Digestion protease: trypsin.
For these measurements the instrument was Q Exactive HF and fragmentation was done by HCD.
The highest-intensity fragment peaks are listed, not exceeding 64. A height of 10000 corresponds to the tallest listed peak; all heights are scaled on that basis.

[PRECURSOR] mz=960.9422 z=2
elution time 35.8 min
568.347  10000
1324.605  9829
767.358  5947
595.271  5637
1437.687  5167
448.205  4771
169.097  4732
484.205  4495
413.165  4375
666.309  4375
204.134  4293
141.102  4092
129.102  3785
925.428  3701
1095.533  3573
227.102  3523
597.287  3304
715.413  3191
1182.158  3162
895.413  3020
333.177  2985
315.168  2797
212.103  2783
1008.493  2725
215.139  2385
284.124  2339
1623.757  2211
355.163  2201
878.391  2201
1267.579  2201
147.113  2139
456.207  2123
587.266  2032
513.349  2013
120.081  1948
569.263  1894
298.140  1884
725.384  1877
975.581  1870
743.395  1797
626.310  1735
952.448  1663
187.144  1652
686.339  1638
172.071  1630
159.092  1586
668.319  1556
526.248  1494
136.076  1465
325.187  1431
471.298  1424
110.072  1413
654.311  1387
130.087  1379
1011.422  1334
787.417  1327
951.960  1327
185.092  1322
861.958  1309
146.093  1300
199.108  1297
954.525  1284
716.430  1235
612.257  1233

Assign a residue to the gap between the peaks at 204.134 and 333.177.
Peak-to-peak difference 129.043; matches glutamate (E), residue mass 129.043.

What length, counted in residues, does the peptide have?
Residues: 18.

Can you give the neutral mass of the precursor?
1919.870 Da, i.e. (m/z − 1.00728) × 2.

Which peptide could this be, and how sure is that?
APEGELGD[+57.0215]SLQTAFDEGK (fairly high)

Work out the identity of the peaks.
y1 (147.113) | y2 (204.134) | y3 (333.177) | y4 (448.205) | y5 (595.271) | y6 (666.309) | y7 (767.358) | y8 (895.413) | y9 (1008.493) | y10 (1095.533) | y11 (1267.579) | y12 (1324.605) | y13 (1437.687) | y15 (1623.757) | y17(2+) (925.428) | b2 (169.097) | b3 (298.140) | b4 (355.163) | b5 (484.205) | b6 (597.287) | b7 (654.311) | y1-H2O (129.102) | y1-NH3 (130.087) | y3-H2O (315.168) | y8-NH3 (878.391) | a2 (141.102) | a5 (456.207) | a7 (626.310) | int. PE-CO (199.108) | int. PE (227.102) | int. PEG (284.124) | int. PEGE (413.165) | int. PEGEL (526.248) | F immonium (120.081)

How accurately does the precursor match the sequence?
m/z calculated: 960.9447. Resulting error: -2.6 ppm.

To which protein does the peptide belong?
Eukaryotic translation initiation factor 5A-1 (HYP2, P23301), residues 115 to 132.

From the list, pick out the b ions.
b2, b3, b4, b5, b6 and b7.

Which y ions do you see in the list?
y1, y2, y3, y4, y5, y6, y7, y8, y9, y10, y11, y12, y13, y15 and y17.